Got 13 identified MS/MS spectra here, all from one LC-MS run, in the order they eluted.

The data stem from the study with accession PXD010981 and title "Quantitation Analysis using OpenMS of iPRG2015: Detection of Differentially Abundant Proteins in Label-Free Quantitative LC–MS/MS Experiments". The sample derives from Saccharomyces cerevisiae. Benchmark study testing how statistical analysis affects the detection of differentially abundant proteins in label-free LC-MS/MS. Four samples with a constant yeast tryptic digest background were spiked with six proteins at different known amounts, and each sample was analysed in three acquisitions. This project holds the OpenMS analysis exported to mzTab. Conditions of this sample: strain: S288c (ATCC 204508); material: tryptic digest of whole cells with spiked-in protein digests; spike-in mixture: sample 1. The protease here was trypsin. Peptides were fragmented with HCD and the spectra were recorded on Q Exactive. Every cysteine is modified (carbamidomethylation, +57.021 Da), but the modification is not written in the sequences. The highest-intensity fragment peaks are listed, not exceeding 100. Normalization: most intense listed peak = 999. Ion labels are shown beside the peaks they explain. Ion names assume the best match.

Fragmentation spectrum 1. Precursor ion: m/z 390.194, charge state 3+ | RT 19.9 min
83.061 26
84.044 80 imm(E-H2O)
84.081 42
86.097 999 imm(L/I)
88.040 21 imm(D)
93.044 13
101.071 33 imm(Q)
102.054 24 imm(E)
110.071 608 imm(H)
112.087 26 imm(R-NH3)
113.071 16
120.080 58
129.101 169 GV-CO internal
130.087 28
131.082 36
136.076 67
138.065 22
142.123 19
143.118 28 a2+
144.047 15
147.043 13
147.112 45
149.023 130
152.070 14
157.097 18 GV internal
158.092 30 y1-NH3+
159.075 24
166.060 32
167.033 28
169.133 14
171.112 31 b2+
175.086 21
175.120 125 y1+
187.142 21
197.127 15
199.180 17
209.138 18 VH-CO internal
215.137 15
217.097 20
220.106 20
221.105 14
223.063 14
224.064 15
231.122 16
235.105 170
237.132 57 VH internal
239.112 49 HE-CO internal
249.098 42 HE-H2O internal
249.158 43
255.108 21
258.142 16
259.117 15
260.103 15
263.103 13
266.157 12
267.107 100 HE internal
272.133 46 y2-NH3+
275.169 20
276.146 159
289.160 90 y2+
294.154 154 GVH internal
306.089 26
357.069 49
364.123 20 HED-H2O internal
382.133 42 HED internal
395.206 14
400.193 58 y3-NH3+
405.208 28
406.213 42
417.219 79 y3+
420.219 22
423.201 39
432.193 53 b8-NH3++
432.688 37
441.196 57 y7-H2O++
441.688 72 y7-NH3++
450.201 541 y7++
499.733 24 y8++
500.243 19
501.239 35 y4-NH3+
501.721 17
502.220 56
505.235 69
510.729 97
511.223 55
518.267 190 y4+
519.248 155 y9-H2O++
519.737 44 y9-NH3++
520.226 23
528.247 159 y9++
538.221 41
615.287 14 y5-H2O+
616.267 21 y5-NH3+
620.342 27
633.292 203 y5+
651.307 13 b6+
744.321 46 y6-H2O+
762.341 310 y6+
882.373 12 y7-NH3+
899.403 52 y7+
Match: LGVHEDTQNR
Conf.: 0.99
Mods: none
Monoisotopic mass: 1167.5632 Da

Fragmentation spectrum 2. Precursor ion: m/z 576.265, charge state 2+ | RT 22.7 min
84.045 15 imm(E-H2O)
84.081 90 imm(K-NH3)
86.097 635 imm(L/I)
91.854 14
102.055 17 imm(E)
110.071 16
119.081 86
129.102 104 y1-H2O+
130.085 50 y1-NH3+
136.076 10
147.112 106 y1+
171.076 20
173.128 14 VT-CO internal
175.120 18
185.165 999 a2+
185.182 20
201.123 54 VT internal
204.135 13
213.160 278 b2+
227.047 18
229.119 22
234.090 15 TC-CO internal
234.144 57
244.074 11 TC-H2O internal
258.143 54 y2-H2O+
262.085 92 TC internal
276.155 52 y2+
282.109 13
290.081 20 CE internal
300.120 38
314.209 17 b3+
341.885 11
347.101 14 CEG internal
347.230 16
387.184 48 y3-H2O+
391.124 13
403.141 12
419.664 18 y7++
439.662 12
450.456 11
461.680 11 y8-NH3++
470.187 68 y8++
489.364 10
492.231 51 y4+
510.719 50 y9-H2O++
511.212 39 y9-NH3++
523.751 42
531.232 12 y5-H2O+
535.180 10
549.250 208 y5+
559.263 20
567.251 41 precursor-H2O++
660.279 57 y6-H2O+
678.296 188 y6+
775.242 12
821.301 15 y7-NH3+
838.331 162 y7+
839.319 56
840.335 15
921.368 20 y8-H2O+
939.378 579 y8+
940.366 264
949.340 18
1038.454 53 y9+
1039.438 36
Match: LVTCEGSEEK
Conf.: 0.99
Mods: only the fixed ones
Monoisotopic mass: 1150.5176 Da
Taxon: Saccharomyces cerevisiae

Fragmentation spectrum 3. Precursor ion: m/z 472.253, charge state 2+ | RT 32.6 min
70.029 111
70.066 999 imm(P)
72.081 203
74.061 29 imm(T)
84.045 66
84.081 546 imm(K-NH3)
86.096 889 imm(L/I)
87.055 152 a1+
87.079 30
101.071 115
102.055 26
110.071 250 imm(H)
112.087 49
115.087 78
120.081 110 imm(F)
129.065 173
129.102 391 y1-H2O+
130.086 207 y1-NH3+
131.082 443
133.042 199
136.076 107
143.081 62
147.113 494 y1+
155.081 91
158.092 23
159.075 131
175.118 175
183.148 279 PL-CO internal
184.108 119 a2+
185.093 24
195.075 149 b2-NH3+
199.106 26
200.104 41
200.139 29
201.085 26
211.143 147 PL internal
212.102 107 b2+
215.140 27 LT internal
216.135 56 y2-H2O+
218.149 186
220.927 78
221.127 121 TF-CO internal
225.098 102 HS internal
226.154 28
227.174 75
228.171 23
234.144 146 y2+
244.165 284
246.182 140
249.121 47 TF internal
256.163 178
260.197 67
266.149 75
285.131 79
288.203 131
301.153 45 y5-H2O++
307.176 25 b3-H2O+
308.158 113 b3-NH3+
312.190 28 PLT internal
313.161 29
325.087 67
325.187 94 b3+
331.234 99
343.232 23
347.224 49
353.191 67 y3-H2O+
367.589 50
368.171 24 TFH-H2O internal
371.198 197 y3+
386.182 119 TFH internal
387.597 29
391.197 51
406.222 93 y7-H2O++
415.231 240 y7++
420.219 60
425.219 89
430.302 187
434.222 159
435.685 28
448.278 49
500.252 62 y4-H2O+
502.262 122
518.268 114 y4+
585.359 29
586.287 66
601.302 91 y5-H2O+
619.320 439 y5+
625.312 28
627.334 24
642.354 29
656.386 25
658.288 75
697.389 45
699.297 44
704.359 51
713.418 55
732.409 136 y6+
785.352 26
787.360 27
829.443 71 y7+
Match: NPLTFHSK
Conf.: 0.99
Mods: none
Monoisotopic mass: 942.4923 Da
Taxon: Saccharomyces cerevisiae

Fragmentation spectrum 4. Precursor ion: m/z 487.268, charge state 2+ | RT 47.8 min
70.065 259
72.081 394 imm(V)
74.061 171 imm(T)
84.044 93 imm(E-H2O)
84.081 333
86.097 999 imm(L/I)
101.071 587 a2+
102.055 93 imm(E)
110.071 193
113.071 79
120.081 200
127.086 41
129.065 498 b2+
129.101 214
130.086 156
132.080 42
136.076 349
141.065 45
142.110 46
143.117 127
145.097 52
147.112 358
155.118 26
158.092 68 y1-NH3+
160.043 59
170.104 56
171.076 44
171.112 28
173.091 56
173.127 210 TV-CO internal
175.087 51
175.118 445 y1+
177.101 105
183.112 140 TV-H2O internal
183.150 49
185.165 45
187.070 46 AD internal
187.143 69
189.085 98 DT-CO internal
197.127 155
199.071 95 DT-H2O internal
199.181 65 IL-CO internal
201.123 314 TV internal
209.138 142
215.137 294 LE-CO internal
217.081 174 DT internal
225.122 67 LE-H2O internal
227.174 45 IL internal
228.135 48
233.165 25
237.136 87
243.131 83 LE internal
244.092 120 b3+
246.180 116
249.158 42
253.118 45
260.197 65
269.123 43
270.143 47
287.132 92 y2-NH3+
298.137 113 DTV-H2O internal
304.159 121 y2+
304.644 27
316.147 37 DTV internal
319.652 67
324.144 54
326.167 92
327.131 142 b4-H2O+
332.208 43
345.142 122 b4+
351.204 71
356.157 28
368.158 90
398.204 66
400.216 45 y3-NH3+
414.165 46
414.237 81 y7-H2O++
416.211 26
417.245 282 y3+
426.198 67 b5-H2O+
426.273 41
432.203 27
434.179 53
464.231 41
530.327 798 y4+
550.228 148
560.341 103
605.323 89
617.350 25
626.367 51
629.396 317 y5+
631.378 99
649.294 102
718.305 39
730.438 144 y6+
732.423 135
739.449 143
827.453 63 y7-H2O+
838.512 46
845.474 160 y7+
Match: GADTVILER
Conf.: 0.99
Mods: none
Monoisotopic mass: 972.5240 Da
Taxon: Saccharomyces cerevisiae

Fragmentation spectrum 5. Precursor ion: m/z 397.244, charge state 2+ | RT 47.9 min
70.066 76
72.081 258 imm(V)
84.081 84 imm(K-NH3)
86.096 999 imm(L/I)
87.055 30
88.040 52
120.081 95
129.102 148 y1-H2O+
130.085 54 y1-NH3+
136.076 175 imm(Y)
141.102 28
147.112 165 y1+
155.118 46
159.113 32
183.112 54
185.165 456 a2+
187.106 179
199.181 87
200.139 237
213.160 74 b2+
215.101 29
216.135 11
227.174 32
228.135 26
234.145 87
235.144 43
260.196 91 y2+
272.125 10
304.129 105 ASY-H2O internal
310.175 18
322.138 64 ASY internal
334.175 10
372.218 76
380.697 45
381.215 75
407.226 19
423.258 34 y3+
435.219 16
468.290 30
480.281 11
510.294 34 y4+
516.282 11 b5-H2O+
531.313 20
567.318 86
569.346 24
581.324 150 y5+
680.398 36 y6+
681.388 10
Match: LVASYLK
Conf.: 0.99
Mods: none
Monoisotopic mass: 792.4745 Da
Taxon: Saccharomyces cerevisiae

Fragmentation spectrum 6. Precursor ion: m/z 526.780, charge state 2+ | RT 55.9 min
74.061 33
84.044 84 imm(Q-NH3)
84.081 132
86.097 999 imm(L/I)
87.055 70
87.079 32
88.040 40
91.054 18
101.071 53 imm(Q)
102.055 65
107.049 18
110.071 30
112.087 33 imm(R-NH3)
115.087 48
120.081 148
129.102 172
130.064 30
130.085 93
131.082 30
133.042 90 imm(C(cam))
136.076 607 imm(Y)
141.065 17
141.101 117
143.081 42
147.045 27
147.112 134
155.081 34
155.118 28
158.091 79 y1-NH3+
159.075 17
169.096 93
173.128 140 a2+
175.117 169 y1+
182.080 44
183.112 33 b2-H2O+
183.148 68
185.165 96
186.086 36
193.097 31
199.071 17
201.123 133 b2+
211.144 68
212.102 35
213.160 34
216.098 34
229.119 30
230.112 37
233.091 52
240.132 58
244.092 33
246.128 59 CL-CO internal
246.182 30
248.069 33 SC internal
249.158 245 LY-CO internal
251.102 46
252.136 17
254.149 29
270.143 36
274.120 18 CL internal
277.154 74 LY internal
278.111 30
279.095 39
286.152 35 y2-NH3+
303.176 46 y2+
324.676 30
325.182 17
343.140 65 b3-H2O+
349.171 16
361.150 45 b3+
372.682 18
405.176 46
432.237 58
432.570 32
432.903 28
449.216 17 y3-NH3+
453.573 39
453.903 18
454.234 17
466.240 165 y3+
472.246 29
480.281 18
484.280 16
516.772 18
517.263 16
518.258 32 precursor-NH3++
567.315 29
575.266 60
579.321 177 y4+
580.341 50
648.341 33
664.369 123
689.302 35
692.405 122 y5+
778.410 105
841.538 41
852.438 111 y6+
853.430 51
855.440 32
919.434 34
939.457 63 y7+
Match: LSCLLYQR
Conf.: 0.99
Mods: only the fixed ones
Monoisotopic mass: 1051.5485 Da
Taxon: Saccharomyces cerevisiae

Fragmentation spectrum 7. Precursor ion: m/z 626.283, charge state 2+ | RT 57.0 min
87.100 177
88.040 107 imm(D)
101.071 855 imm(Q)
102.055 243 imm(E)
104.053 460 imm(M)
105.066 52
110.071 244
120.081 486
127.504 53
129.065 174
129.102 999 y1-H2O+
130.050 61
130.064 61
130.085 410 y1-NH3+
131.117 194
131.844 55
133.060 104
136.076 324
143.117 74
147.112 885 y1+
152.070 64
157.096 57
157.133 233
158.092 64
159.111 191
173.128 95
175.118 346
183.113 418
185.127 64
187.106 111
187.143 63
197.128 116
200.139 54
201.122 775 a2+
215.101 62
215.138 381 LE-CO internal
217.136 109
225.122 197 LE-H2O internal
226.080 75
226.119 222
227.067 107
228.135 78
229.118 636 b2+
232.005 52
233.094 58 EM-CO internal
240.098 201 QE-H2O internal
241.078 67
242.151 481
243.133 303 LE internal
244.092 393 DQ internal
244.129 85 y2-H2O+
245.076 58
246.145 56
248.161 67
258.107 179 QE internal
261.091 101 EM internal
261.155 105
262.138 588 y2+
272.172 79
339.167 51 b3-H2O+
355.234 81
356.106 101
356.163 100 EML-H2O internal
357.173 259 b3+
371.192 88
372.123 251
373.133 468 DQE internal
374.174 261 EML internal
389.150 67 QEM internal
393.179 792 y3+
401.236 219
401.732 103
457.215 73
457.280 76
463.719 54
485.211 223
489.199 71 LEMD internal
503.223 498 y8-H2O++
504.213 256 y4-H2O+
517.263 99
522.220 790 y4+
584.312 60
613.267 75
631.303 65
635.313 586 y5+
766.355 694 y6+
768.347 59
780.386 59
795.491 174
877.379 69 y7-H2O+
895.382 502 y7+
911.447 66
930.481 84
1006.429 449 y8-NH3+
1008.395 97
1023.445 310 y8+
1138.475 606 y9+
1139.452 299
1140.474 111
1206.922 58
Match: IDQEMLEMDK
Conf.: 0.99
Mods: none
Monoisotopic mass: 1250.5523 Da
Taxon: Saccharomyces cerevisiae

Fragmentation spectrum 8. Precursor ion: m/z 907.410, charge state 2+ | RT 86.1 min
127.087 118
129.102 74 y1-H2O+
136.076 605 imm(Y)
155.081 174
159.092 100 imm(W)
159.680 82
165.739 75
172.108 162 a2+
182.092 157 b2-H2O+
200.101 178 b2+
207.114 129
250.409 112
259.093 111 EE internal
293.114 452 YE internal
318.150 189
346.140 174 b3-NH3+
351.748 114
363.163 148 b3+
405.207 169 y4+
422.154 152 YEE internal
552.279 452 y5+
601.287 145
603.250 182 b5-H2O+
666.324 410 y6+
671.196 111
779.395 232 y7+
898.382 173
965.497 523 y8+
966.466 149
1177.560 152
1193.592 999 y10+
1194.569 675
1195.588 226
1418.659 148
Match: QAYEEPMWLNFNGSK
Conf.: 0.99
Mods: none
Monoisotopic mass: 1812.8141 Da
Taxon: Saccharomyces cerevisiae

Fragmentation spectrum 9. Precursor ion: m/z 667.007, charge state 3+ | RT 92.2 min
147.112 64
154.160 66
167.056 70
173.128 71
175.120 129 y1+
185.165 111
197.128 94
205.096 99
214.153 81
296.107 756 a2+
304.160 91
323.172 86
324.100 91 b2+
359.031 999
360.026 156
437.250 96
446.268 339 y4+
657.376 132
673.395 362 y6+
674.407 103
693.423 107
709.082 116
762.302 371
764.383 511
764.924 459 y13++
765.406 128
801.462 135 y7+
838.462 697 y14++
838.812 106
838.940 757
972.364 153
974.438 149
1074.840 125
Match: CYFTDREILQNIISAR
Conf.: 0.90
Mods: only the fixed ones
Monoisotopic mass: 1997.9993 Da
Taxon: Saccharomyces cerevisiae

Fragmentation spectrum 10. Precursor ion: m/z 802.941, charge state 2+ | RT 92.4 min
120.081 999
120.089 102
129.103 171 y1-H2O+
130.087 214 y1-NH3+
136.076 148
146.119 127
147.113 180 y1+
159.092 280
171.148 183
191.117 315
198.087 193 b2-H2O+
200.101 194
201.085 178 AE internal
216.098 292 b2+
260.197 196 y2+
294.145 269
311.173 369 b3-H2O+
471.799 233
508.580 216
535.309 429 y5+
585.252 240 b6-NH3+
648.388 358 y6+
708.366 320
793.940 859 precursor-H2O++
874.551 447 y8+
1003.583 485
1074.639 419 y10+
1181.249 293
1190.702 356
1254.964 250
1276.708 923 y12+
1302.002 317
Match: QSISDAELLLSSTIK
Conf.: 0.99
Mods: none
Monoisotopic mass: 1603.8669 Da
Taxon: Saccharomyces cerevisiae

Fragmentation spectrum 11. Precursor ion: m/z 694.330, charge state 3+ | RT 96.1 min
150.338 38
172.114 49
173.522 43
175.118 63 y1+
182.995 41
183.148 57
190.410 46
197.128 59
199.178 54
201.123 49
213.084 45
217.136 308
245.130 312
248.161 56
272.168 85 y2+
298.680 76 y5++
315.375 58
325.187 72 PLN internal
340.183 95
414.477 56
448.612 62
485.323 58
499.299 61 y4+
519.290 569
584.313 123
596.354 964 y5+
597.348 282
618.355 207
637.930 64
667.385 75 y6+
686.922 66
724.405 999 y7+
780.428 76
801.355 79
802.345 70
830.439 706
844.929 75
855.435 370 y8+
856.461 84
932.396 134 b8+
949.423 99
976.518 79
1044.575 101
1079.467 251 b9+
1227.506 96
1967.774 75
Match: MTGNHLYDFFMGAPLNPR
Conf.: 0.99
Mods: none
Monoisotopic mass: 2079.9659 Da
Taxon: Saccharomyces cerevisiae

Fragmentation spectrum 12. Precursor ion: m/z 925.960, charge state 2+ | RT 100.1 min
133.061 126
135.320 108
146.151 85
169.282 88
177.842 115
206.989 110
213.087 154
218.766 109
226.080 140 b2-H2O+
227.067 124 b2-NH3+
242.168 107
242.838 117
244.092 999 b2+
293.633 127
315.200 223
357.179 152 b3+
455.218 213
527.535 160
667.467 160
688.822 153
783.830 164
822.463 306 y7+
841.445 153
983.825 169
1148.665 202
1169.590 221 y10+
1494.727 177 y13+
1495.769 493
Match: DQLPDLESMGLTQLYK
Conf.: 0.90
Mods: none
Monoisotopic mass: 1849.9132 Da
Taxon: Saccharomyces cerevisiae

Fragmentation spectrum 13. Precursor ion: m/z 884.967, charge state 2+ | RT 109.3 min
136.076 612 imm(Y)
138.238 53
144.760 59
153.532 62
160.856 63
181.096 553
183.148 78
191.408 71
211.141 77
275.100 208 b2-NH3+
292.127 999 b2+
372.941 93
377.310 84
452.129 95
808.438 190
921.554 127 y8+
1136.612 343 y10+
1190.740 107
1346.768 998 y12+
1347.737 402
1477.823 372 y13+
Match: YQMPLSQLFSLNTVK
Conf.: 0.90
Mods: none
Monoisotopic mass: 1767.9229 Da
Taxon: Saccharomyces cerevisiae